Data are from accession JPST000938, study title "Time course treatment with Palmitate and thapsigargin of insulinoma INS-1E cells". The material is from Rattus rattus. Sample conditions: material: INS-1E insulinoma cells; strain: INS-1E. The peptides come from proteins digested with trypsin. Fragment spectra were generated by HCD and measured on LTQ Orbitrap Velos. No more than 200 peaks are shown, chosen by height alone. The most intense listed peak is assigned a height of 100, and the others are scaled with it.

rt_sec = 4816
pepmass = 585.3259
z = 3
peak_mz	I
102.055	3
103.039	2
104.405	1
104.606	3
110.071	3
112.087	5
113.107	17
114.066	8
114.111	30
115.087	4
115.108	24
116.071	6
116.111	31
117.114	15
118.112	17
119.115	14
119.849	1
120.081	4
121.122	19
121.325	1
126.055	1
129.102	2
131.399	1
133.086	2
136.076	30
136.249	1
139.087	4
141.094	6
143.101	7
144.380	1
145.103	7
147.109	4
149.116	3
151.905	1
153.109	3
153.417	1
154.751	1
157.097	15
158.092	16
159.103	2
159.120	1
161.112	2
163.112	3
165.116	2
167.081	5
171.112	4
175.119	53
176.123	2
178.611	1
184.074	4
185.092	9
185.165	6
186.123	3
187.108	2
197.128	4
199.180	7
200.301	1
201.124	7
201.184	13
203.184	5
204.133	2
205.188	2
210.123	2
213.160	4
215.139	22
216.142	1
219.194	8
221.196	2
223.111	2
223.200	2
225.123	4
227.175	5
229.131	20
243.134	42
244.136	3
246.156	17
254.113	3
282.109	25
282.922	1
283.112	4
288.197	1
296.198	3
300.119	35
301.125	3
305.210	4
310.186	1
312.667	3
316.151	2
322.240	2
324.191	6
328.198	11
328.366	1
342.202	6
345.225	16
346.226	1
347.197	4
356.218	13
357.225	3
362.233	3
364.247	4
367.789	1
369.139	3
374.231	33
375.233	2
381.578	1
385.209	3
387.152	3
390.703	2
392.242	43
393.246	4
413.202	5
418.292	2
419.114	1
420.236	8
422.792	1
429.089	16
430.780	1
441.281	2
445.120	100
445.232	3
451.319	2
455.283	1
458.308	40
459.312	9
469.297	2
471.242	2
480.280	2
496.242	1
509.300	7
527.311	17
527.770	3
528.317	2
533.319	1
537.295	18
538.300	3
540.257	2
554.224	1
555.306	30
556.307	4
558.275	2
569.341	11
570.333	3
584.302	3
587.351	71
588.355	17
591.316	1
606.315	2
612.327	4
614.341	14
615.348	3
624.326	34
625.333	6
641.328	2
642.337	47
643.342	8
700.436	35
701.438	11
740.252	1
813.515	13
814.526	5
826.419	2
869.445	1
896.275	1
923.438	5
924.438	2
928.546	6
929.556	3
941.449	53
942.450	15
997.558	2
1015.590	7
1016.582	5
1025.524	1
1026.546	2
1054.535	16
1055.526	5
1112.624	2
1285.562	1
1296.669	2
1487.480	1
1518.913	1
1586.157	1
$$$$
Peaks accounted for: [(175.119, "y1 +R"), (246.156, "y2 +A"), (345.225, "y3 +V"), (458.308, "y4 +L"), (587.351, "y5 +E"), (700.436, "y6 +I"), (813.515, "y7 +L"), (928.546, "y8 +D"), (1015.590, "y9 +S"), (1112.624, "y10 +P"), (392.242, "b1 +[+304.2054]-S"), (555.306, "b2 +Y"), (642.337, "b3 +S"), (826.419, "b5 +PS"), (941.449, "b6 +D"), (1054.535, "b7 +L"), (1296.669, "b9 +IE"), (158.092, "y1-NH3"), (229.131, "y2-NH3"), (328.198, "y3-NH3"), (441.281, "y4-NH3"), (569.341, "y5-H2O"), (342.202, "y6-NH3^2"), (997.558, "y9-H2O"), (537.295, "b2-H2O"), (624.326, "b3-H2O"), (923.438, "b6-H2O"), (364.247, "a1"), (527.311, "a2"), (614.341, "a3"), (1026.546, "a7"), (157.097, "internal SP-CO"), (167.081, "internal SP-H2O"), (171.112, "internal VA"), (185.092, "internal SP"), (185.165, "internal LV-CO"), (199.180, "internal LI-CO"), (213.160, "internal LV"), (215.139, "internal IE-CO"), (225.123, "internal IE-H2O"), (227.175, "internal LI"), (243.134, "internal IE"), (282.109, "internal PSD-H2O"), (300.119, "internal PSD"), (316.151, "internal SDL"), (356.218, "internal LIE"), (387.152, "internal SPSD"), (413.202, "internal PSDL"), (455.283, "internal IELV"), (469.297, "internal LIEL"), (471.242, "internal DLIE"), (102.055, "imm(E)"), (112.087, "imm(R-NH3)"), (136.076, "imm(Y)"), (305.210, "intact tag"), (113.107, "reporter"), (114.111, "reporter"), (115.108, "reporter"), (116.111, "reporter"), (117.114, "reporter"), (118.112, "reporter"), (119.115, "reporter"), (121.122, "reporter"), (176.123, "y1 13C"), (216.142, "internal IE-CO 13C"), (244.136, "internal IE 13C"), (283.112, "internal PSD-H2O 13C"), (301.125, "internal PSD 13C"), (346.226, "y3 13C"), (357.225, "internal LIE 13C"), (393.246, "b1 13C"), (459.312, "y4 13C"), (528.317, "a2 13C"), (538.300, "b2-H2O 13C"), (556.307, "b2 13C"), (588.355, "y5 13C"), (615.348, "a3 13C"), (625.333, "b3-H2O 13C"), (643.342, "b3 13C"), (701.438, "y6 13C"), (814.526, "y7 13C"), (924.438, "b6-H2O 13C"), (929.556, "y8 13C"), (942.450, "b6 13C"), (1016.582, "y9 13C"), (1055.526, "b7 13C")]
Peptide matches:
1. [+304.2054]-SYSPSDLIELVAR (confidence 99%)
Theoretical neutral mass: 1752.9565 Da; Precursor mass error: -0.3 ppm; Cleavages seen: 12 of 12; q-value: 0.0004; Neutral mass: 1752.956 Da; Order taken from the database: none